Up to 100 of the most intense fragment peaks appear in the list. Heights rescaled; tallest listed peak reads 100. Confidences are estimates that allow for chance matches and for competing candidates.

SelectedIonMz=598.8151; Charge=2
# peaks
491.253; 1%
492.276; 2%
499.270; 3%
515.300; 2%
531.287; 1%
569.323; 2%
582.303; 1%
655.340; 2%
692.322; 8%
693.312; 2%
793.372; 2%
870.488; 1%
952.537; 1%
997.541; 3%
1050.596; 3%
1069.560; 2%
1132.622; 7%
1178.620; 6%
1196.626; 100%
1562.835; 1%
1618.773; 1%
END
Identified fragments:
precursor: 1196.626
y7: 952.537
Sequences that fit:
* M[+15.9949]PETK[+86.0368]TIFK, probability 20%
* M[+15.9949]PETKTIFK[+86.0368], probability 15%
* something else, probability 65%

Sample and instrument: Origin (species): Mus musculus. Recorded for this sample: material: kidney. Digested with trypsin. Instrument for these spectra: timsTOF Pro. The software merged each recognised isotope cluster into one peak at charge 1.